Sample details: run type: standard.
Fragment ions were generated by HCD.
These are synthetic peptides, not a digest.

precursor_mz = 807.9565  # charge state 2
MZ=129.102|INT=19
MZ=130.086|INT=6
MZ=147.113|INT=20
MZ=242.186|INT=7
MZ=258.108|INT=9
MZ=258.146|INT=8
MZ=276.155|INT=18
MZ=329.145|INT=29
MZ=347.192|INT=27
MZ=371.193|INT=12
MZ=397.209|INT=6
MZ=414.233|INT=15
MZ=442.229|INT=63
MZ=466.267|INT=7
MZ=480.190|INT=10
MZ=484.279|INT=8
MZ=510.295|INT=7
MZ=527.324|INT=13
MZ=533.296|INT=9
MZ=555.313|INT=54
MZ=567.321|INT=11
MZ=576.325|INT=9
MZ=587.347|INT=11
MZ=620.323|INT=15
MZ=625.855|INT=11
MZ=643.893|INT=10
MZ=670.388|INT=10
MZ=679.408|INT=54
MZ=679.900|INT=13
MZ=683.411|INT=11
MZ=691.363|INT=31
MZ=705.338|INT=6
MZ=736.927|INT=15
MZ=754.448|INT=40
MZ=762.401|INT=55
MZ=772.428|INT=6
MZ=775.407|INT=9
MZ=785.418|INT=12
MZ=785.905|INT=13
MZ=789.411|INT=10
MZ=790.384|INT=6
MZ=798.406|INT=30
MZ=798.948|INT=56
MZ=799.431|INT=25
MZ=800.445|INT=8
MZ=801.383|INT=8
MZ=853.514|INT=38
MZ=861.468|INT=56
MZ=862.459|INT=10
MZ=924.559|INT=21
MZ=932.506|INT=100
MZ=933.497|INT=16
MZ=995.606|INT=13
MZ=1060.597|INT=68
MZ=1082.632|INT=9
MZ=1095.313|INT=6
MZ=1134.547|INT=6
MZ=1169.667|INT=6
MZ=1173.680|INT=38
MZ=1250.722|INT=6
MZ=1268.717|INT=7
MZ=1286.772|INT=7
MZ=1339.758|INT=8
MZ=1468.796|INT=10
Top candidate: AADALLKAVAASSVAEK
ID confidence: 99%
Elemental formula: C70H123N19O24 | Precursor error: -0.2 ppm | Share of listed intensity explained: 83% | Bond coverage: 16 of 16 | Neutral mass: 1613.898 Da | Stretches of unproven order: none
Identified fragments:
147.11 → y1
276.16 → y2
347.19 → y3
533.30 → y5
620.32 → y6
691.36 → y7
762.40 → y8
861.47 → y9
932.51 → y10
1060.60 → y11
1173.68 → y12
587.35 → y12++
1286.77 → y13
643.89 → y13++
679.41 → y14++
736.93 → y15++
772.43 → y16++
258.11 → b3
329.15 → b4
442.23 → b5
555.31 → b6
683.41 → b7
754.45 → b8
853.51 → b9
924.56 → b10
995.61 → b11
1082.63 → b12
1169.67 → b13
1268.72 → b14
1339.76 → b15
670.39 → b15++
1468.80 → b16
129.10 → y1-H2O
130.09 → y1-NH3
258.15 → y2-H2O
576.33 → b13-H2O++
1250.72 → b14-H2O
625.86 → b14-H2O++
414.23 → a5
798.95 → prec-H2O++
799.43 → prec-NH3++
242.19 → int LK
371.19 → int ADAL